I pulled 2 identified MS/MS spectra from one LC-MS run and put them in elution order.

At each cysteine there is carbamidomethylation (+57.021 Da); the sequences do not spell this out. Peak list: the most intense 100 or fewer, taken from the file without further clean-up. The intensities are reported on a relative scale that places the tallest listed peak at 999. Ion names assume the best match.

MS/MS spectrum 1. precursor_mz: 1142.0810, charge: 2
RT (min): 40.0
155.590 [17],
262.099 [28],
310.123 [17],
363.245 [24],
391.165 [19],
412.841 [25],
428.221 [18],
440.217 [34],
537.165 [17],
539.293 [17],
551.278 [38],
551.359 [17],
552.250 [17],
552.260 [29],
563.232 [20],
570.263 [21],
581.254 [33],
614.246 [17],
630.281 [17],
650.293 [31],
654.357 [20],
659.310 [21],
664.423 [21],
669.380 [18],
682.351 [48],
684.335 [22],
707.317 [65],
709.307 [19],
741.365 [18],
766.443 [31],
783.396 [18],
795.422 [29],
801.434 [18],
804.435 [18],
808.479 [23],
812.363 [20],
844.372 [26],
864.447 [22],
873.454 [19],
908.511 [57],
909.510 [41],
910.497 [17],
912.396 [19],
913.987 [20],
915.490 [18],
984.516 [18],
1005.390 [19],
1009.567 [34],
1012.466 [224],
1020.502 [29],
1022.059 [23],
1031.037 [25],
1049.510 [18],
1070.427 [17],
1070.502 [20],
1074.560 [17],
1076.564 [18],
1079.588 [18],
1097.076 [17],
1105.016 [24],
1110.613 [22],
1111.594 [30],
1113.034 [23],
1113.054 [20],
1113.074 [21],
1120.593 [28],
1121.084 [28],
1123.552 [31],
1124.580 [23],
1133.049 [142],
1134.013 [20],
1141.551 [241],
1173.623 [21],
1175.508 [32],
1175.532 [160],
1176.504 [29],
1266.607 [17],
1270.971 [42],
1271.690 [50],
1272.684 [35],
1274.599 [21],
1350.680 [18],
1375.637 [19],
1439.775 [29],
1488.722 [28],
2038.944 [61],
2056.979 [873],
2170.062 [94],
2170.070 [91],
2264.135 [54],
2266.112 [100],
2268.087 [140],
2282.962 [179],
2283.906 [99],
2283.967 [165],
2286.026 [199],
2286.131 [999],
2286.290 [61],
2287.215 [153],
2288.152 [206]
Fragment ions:
mz,ion
650.293,y_7
707.317,y_8 +G
844.372,y_9 +H
1012.466,y_11 +PA
1175.532,y_12 +Y
1274.599,y_13 +V
1375.637,y_14 +T
1488.722,y_15 +I
2056.979,y_20
2170.062,y_21 +I
551.359,b_5
795.422,b_7 +DE
908.511,b_8 +I
1009.567,b_9 +T
1271.690,b_11 +VY
1439.775,b_13 +PA
2038.944,y_20-H2O
440.217,internal PLND
909.510,b_8+i
1272.684,b_11+i
First choice: IIPLNDEITVYPAHGAGSACGK
Conf.: almost certain
Calculated mass: 2282.1365 Da | Mass error: +4.8 ppm | Order not shown by the fragments: P3-N5, D6-E7, P12-A13, A16-K22

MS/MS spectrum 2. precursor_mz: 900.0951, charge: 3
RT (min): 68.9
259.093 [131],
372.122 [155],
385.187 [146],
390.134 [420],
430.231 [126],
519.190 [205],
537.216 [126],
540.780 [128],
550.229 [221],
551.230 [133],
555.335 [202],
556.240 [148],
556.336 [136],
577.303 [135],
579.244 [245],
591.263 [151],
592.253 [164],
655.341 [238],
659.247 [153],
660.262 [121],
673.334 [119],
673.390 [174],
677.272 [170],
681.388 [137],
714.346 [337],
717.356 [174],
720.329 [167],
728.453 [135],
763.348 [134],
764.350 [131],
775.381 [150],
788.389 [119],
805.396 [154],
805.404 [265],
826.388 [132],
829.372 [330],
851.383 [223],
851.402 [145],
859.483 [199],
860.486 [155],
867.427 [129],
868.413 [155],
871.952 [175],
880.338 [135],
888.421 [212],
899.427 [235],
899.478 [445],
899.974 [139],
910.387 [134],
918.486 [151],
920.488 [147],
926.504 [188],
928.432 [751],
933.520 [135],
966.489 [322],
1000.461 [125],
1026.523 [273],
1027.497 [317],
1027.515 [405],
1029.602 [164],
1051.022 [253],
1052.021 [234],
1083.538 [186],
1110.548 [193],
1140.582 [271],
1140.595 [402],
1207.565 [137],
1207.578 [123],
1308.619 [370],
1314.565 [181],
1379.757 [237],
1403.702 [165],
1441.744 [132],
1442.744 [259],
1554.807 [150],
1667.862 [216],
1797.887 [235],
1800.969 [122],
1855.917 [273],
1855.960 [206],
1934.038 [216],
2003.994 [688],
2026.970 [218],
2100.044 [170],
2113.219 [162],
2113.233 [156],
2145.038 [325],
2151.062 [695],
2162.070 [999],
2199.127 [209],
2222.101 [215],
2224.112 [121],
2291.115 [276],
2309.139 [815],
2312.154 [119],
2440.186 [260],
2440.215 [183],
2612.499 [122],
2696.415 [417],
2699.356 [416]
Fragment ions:
mz,ion
714.346,y_6
829.372,y_7 +D
928.432,y_8 +V
1027.497,y_9 +V
1140.595,y_10 +L
1441.744,y_13 +GMI
1554.807,y_14 +I
871.952,y_16^2 +MG
2003.994,y_18 +FN
2162.070,y_20 +GT
2309.139,y_21 +F
2440.186,y_22 +M
259.093,b_2 +EE
390.134,b_3 +M
1314.565,b_12
2145.038,y_20-NH3
2291.115,y_21-H2O
372.122,b_3-H2O
519.190,b_4-H2O
677.272,b_6-H2O
First choice: EEMFGTFNMGIGMILVVDTEHAEK
Conf.: almost certain
Calculated mass: 2697.2488 Da | Mass error: +5.4 ppm | Order not shown by the fragments: G5-T6, F7-N8, M9-G10, M13-I14, T19-K24

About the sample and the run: Sample source (organism): Chryseobacterium nematophagum. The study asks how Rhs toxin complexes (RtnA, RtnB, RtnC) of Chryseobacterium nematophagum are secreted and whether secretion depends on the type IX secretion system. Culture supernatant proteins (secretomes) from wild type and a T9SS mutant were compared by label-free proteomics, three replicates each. Conditions of this sample: material: culture supernatant (secreted proteins); time: overnight culture; extract: TCA precipitation. Peptides were generated by digestion with trypsin. Tandem mass spectra were obtained on timsTOF HT.